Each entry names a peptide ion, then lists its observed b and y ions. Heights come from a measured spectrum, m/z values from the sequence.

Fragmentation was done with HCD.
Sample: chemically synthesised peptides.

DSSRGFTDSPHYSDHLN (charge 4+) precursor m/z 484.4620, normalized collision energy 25
* 133.061,635 (y1)
* 203.066,172 (b2)
* 246.145,60 (y2)
* 429.186,79 (y11(3+))
* 443.196,110 (y7(2+))
* 491.723,139 (y8(2+))
* 535.239,173 (y9(2+))
* 549.250,55 (y14(3+))
* 563.901,64 (b15(3+))
* 578.261,999 (y15(3+))
* 592.752,385 (y10(2+))
* 601.596,149 (b16(3+))
* 607.271,442 (y16(3+))
* 643.276,305 (y11(2+))
* 650.289,75 (b6)
* 748.326,82 (y6)
* 751.337,42 (b7)
* 776.819,46 (b14(2+))

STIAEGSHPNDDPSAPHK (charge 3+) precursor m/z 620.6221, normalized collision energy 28
* 147.113,37 (y1)
* 189.087,184 (b2)
* 302.171,69 (b3)
* 318.677,29 (y6(2+))
* 373.208,43 (b4)
* 381.224,63 (y3)
* 539.252,63 (y10(2+))
* 607.781,31 (y11(2+))
* 612.760,30 (b12(2+))
* 636.346,194 (y6)
* 651.297,43 (y12(2+))
* 679.808,237 (y13(2+))
* 744.329,369 (y14(2+))
* 751.373,20 (y7)
* 779.848,999 (y15(2+))
* 836.390,502 (y16(2+))
* 1077.496,78 (y10)

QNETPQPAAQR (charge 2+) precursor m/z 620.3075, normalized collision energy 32
* 175.119,50 (y1)
* 243.109,102 (b2)
* 271.656,7 (y5(2+))
* 303.178,42 (y2)
* 335.685,2 (y6(2+))
* 372.151,87 (b3)
* 374.215,53 (y3)
* 384.212,131 (y7(2+))
* 434.735,32 (y8(2+))
* 445.252,25 (y4)
* 473.199,51 (b4)
* 542.305,613 (y5)
* 570.252,8 (b5)
* 670.363,51 (y6)
* 698.310,7 (b6)
* 767.416,999 (y7)
* 868.464,175 (y8)
* 937.437,1 (b9)
* 997.506,122 (y9)
* 1111.549,24 (y10)

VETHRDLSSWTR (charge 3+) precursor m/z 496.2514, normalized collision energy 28
* 175.119,31 (y1)
* 229.118,152 (b2)
* 275.143,5 (y4(2+))
* 276.167,24 (y2)
* 312.167,12 (b5(2+))
* 330.166,7 (b3)
* 369.680,58 (b6(2+))
* 426.222,37 (b7(2+))
* 462.246,34 (y3)
* 469.738,19 (b8(2+))
* 510.765,75 (y8(2+))
* 549.278,67 (y4)
* 579.294,154 (y9(2+))
* 623.326,4 (b5)
* 629.818,999 (y10(2+))
* 636.310,92 (y5)
* 694.339,647 (y11(2+))
* 738.353,5 (b6)
* 749.394,35 (y6)
* 864.421,19 (y7)